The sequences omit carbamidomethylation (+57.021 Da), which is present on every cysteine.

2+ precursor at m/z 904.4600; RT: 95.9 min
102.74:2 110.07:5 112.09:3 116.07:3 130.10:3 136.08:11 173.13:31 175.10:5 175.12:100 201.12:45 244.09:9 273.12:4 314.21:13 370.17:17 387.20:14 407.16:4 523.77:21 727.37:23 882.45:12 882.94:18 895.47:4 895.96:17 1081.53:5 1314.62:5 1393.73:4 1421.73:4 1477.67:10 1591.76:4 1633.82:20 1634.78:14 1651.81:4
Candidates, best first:
1) TVIYGNNYRPSGVPDR: 0.90
PTMs: none; Molecular formula: C79H122N24O25; Precursor error: +2.3 ppm; Share of listed intensity explained: 80%; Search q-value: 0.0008; Order taken from the database: T1-V2, Y4-N7, Y8-R9, P10-V13, P14-D15
Ion assignments: 112.09 [R-NH3 immonium], 136.08 [Y immonium], 173.13 [a2], 175.12 [y1], 201.12 [b2], 273.12 [y2-NH3], 314.21 [b3], 370.17 [y3-NH3], 387.20 [y3], 523.77 [y9^2], 727.37 [y7], 895.47 [precursor-H2O^2], 895.96 [precursor-NH3^2], 1081.53 [b9], 1314.62 [y12-NH3], 1421.73 [b13], 1477.67 [y13-NH3], 1633.82 [b15]

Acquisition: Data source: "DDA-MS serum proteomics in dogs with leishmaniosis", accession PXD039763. Sample from Canis lupus familiaris. Conditions of this sample: material: serum; extract: SCX elution 100 mM NH4HCO3. The peptides come from proteins digested with trypsin. Acquisition was done on Q Exactive.